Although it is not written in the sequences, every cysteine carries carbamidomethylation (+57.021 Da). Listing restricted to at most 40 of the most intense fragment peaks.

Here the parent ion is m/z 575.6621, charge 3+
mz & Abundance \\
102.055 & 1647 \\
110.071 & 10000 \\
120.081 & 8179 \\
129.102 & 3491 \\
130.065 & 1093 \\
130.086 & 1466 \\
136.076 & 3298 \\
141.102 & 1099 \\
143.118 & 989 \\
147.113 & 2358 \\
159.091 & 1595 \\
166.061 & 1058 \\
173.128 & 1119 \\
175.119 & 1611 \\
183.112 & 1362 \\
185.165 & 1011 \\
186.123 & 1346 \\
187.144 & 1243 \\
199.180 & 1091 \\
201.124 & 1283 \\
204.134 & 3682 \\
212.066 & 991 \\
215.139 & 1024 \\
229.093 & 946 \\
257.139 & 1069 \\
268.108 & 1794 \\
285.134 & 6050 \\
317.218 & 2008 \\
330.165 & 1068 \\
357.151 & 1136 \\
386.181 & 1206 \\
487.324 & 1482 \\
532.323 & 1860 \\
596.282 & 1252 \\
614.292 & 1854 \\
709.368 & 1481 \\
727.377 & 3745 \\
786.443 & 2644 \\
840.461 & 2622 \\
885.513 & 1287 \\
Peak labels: imm. H 110.071, imm. F 120.081, y1-18 129.102, y1-17 130.086, y1 147.113, y2-18 186.123, internal-TL-28 187.144, y2 204.134, internal-TL 215.139, internal-NN 229.093, a2 257.139, b2 285.134, y3 317.218, internal-TLD 330.165, internal-NNAG 357.151, b3 386.181, y5 487.324, b5-18 596.282, b5 614.292, b6-18 709.368, b6 727.377, y8 786.443, b7 840.461, y9 885.513
Best hit: FHTLDILVNNAGIIGK (0.99)
Modifications: none
Chemical formula: C79H129N21O22
Precursor error: +1.4 ppm
Explained intensity: 73%
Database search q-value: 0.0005
From protein: Bm5221 (Bm5221, A0A0H5S023)
Position in protein: 99-114
Taxon: Brugia malayi
Observed mass: 1723.964 Da
Stretches of unproven order: F1-H2, L4-D5, N9-A11, G12-I13

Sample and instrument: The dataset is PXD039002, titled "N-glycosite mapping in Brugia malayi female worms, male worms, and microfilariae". The origin of the sample is Brugia malayi. The sample: material: microfilariae; time: microfilariae; treatment: PNGase F deglycosylation in 18O water; extract: total tryptic peptides (no enrichment). Peptides were generated by digestion with trypsin. Instrument: Q Exactive (fragmentation by HCD).